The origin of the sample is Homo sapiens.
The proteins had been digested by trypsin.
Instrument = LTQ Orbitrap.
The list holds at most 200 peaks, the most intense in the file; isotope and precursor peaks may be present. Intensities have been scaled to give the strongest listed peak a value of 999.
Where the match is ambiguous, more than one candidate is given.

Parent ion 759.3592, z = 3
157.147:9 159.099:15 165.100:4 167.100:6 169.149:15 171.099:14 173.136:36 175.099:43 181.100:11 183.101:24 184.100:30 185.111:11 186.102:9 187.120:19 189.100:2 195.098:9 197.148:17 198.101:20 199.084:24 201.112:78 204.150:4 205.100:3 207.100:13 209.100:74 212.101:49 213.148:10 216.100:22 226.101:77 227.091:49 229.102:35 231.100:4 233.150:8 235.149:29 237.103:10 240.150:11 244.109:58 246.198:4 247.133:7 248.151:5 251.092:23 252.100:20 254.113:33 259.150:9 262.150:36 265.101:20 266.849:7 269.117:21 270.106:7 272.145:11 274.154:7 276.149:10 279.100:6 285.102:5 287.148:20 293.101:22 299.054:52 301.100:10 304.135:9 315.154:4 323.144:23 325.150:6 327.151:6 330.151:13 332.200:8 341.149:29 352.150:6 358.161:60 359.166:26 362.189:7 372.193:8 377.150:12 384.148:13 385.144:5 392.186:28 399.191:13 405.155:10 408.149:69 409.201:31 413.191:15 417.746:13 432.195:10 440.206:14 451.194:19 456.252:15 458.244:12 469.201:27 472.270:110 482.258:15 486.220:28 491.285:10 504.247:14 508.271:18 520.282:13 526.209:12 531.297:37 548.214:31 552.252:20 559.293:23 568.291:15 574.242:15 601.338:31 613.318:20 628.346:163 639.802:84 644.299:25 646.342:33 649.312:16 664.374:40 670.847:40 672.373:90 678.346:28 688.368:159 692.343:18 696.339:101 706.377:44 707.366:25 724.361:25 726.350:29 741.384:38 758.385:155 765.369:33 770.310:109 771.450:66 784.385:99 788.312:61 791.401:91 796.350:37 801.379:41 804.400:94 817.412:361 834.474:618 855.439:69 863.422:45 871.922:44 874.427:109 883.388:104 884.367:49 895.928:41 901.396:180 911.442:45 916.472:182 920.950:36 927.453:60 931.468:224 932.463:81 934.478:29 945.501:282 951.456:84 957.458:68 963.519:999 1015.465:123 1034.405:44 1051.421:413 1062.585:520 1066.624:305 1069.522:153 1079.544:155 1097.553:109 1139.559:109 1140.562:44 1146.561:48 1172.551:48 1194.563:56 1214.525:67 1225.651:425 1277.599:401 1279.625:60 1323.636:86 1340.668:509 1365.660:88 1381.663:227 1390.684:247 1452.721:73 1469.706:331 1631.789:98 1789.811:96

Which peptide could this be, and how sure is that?
NKDQGTYEDYVEGLRVFDK 99%

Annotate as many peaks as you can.
y8 at 963.519, y7 at 834.474, y9 at 1062.585, y11 at 1340.668, y10 at 1225.651, b9 at 1051.421, y12 at 1469.706, y8-H2O at 945.501, y11-NH3 at 1323.636, y16-NH3(2+) at 951.456, y12-NH3 at 1452.721, b9-NH3 at 1034.405, y15(2+) at 895.928, y5 at 664.374, y11(2+) at 670.847, y3 at 409.201, b3-NH3 at 341.149, y12-H2O(2+) at 726.350, b4 at 486.220, y3-NH3 at 392.186, b4-NH3 at 469.201, b6 at 644.299, y10(2+) at 613.318, y4 at 508.271, y8(2+) at 482.258, int(EGLR) at 456.252, y7(2+) at 417.746, b9(2+) at 526.209

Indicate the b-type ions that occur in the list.
b4, b6 and b9.

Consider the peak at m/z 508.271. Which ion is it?
What appears at m/z 508.271 is y4, namely the last 4 residues (VFDK), charge 1+.